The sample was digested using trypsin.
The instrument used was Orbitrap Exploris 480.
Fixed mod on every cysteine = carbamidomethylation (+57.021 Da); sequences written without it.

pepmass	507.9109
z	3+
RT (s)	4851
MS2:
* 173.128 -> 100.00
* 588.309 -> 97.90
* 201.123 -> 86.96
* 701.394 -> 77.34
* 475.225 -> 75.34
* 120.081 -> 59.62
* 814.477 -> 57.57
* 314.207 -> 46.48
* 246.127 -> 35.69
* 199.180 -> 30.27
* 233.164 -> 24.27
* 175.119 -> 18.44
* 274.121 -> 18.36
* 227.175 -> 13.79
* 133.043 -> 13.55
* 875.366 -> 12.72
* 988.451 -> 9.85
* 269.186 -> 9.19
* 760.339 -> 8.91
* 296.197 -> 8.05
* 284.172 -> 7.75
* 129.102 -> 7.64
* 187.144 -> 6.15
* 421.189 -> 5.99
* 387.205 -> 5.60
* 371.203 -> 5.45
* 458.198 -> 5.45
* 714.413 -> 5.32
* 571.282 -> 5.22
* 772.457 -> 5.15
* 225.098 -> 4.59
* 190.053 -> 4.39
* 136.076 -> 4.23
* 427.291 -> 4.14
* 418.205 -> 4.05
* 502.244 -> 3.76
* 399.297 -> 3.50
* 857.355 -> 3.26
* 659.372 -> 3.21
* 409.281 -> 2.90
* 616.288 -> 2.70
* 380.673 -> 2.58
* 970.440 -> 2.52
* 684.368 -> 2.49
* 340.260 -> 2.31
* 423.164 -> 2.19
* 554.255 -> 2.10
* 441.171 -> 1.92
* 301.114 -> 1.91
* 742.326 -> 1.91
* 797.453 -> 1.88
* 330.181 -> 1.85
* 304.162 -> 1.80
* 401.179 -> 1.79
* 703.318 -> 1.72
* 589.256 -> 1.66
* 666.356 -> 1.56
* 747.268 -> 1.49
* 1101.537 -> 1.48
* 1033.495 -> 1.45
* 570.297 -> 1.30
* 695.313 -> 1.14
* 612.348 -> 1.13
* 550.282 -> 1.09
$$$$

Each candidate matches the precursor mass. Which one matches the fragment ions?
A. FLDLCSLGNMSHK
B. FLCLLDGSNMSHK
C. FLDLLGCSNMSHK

B
For the b and y ions, the match counts are 4 for A, 11 for B and 6 for C.

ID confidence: 0.99
Annotated peaks:
284.172 → y2
371.203 → y3
502.244 → y4
616.288 → y5
703.318 → y6
760.339 → y7
380.673 → y7 2+
875.366 → y8
988.451 → y9
1101.537 → y10
421.189 → b3
129.102 → y1-H2O
742.326 → y7-H2O
857.355 → y8-H2O
970.440 → y9-H2O
233.164 → a2
120.081 → immonium F
133.043 → immonium C(cam)
Probable second peptide in the scan: SLLLLGNER, charge 2, m/z 507.80; its peaks: y1 175.119, b2 201.123, y2 304.162, b3 314.207, y3 418.205, b4 427.291, y4 475.225, y5 588.309, y6 701.394, y7 814.477